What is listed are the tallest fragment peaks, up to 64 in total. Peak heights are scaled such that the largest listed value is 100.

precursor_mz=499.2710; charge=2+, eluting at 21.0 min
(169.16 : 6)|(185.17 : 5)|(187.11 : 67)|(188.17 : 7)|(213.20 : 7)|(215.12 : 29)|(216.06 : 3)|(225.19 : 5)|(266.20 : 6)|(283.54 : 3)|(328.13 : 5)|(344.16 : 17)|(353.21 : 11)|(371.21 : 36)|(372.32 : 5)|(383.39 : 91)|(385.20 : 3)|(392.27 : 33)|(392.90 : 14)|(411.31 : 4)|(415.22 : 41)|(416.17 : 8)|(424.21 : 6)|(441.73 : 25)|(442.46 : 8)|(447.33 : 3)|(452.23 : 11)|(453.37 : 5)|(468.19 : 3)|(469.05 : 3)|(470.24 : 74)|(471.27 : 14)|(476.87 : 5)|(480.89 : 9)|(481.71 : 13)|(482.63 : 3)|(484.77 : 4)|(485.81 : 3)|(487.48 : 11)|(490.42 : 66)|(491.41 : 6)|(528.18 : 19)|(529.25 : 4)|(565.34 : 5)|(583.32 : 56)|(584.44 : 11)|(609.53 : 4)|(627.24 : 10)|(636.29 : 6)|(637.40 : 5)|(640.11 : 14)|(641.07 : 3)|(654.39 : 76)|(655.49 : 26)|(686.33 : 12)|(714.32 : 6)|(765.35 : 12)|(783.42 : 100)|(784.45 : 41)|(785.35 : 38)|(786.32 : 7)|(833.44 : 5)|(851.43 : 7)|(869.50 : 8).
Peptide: DVEAIVSHK, firm, 99%
Theoretical neutral mass: 996.5240 Da
Explained intensity: 73%
Cleavages seen: 8 of 8
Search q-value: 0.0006
Species: Trypanosoma brucei
Ions assigned: a2 = 187.11 | b2 = 215.12 | y2-H2O = 266.20 | b3 = 344.16 | y3-H2O = 353.21 | y3 = 371.21 | y3 iso1 = 372.32 | y7++ = 392.27 | b4 = 415.22 | b4 iso1 = 416.17 | y8++ = 441.73 | y4-H2O = 452.23 | y4 = 470.24 | y4 iso1 = 471.27 | precursor-H2O++ = 490.42 | b5 = 528.18 | b5 iso1 = 529.25 | y5-H2O = 565.34 | y5 = 583.32 | y5 iso1 = 584.44 | b6 = 627.24 | y6-H2O = 636.29 | y6 = 654.39 | y6 iso1 = 655.49 | a7 = 686.33 | b7 = 714.32 | y7-H2O = 765.35 | y7 = 783.42 | y7 iso1 = 784.45 | b8-H2O = 833.44 | b8 = 851.43

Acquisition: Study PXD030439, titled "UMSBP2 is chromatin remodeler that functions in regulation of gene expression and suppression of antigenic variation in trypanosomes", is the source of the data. Organism(s): Trypanosoma brucei. Sample conditions: material: cell lysate; treatment: affinity pull-down with TbUMSBP2 bait; extract: high-salt eluate, SDS-PAGE gel band, tryptic digest. Proteins were cut into peptides with trypsin. Which instrument and fragmentation? LTQ Orbitrap and CID. Fragment masses are of low resolution, good to about 0.5 m/z.